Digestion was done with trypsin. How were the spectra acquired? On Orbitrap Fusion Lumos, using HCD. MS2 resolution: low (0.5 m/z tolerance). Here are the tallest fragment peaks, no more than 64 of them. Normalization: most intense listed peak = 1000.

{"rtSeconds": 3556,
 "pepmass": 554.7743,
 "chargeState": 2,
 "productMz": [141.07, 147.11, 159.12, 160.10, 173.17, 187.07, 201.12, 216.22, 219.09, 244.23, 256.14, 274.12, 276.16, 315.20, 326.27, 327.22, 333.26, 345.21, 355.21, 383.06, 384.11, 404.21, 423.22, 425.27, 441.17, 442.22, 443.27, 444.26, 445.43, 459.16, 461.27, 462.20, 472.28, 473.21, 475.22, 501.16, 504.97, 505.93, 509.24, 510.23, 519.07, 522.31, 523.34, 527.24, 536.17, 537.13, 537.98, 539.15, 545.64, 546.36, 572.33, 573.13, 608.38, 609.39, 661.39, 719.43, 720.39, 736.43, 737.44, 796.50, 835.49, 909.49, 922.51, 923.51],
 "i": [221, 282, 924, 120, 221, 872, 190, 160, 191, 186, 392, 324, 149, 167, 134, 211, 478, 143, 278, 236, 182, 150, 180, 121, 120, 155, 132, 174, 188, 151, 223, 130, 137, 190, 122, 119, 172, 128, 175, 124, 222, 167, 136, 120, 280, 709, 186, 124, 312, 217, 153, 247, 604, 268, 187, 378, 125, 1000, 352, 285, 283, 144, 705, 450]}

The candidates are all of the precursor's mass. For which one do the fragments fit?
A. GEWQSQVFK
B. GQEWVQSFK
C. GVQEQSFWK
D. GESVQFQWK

Answer: D
How many b and y ions match? 7 for A, 7 for B, 2 for C and 11 for D.

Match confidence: 0.99
Annotation:
147.11	y1
187.07	b2
256.14	b3-H2O
274.12	b3
315.20	y2-H2O
333.26	y2
345.21	a4
355.21	b4-H2O
444.26	y3-NH3
461.27	y3
501.16	b5
545.64	precursor-H2O 2+
608.38	y4
609.39	y4 M+1
719.43	y5-NH3
720.39	y5-NH3 M+1
736.43	y5
737.44	y5 M+1
835.49	y6
922.51	y7
923.51	y7 M+1